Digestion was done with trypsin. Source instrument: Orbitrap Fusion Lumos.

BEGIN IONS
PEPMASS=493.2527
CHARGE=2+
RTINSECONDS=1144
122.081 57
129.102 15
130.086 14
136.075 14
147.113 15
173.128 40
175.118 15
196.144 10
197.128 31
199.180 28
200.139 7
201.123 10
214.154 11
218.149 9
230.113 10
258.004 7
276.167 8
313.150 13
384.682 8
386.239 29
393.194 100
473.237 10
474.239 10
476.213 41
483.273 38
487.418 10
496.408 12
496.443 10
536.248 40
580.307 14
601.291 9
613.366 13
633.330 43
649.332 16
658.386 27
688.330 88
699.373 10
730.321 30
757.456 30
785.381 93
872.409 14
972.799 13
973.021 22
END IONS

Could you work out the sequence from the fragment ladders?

Charge 2+ and m/z 493.2527 put the neutral mass of the precursor at 984.491 Da.

The y series is read from the C-terminus and starts from water plus a proton (19.018):
y1 147.113: +128.095 = K
y3 473.237: +326.124 = a mass that would fit Y + Y
y4 601.291: +128.054 = Q
y5 688.330: +87.039 = S
y6 785.381: +97.051 = P
y7 872.409: +87.028 = S
How far from the last y ion to MH+? 113.09 = L/I

Result: LSPSQ[326.124]K, incomplete where a mass is shown. Mass does not tell L from I, so L stands for either.

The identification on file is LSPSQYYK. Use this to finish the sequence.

326.124 Da is YY, whose residues add up to 326.127.
Peptide mass: 984.492 Da (calculated).

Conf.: 99%
Ions assigned:
147.113: y1
473.237: y3
601.291: y4
688.330: y5
785.381: y6
393.194: y6^2
872.409: y7
201.123: b2
129.102: y1-18
130.086: y1-17
384.682: y6-17^2
173.128: a2
313.150: internal-PSQ
476.213: internal-PSQY
136.075: Imm-Y